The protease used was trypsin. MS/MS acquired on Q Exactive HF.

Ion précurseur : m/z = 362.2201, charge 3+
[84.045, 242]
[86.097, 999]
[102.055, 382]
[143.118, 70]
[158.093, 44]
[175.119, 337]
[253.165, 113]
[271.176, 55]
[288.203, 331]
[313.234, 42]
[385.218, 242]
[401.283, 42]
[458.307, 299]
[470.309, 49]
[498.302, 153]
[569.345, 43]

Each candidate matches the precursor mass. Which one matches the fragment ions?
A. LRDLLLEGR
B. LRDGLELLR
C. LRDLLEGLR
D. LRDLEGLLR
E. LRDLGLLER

Candidate D. Count of matched b and y ions: 3 for A, 4 for B, 4 for C, 6 for D and 3 for E.

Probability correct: 99%
Ions assigned: 175.12 y(1) +R; 288.20 y(2) +L; 401.28 y(3) +L; 458.31 y(4) +G; 385.22 b(3) +LRD; 498.30 b(4) +L; 158.09 y(1)-NH3; 271.18 y(2)-NH3; 569.35 y(5)-H2O; 253.17 b(2)-NH3; 470.31 a(4); 84.05 imm. E-H2O; 86.10 imm. L/I; 102.06 imm. E